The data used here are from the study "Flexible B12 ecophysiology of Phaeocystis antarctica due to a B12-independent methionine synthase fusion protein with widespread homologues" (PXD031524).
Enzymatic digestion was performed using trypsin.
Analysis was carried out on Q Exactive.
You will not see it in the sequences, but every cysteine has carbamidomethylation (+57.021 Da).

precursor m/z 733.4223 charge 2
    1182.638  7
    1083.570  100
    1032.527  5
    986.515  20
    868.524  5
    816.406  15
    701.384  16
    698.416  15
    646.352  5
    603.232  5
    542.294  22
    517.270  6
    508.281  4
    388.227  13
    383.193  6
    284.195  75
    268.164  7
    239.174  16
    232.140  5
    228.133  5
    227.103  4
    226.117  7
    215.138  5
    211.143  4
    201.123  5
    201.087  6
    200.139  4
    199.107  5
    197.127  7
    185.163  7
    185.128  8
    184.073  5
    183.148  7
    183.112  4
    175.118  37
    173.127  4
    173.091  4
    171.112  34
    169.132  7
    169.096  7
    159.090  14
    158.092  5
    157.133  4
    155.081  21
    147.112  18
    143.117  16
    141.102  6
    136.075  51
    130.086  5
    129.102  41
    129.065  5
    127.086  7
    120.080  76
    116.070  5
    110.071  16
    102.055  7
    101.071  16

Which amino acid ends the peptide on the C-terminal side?
Arginine (R).

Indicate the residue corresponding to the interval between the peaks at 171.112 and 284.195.
The match is leucine or isoleucine (L/I): gap 113.083, residue mass 113.084.

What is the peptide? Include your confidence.
* GLIVPGLDAIEGVGR (prob. 0.99)

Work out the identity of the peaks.
1083.57: y11, 284.20: b3, 175.12: y1, 171.11: b2, 542.29: y11^2, 155.08: int PG, 986.52: y10, 143.12: a2, 701.38: y7, 816.41: y8, 388.23: y4, 185.13: int AI, 268.16: int PGL, 102.06: imm E, 197.13: int VP, 127.09: int PG-28, 169.13: int VP-28, 1182.64: y12, 383.19: int PGLD, 517.27: y5, 232.14: y2, 158.09: y1-17, 157.13: int AI-28

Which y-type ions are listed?
y1, y2, y4, y5, y7, y8, y10, y11 and y12.

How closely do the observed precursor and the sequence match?
The error is 0.0 ppm, given a calculated m/z of 733.4223.

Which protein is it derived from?
Chlorophyll a-b binding protein, chloroplastic (PANT1444_LOCUS1839, A0A7S0HAK3), residues 260 to 274.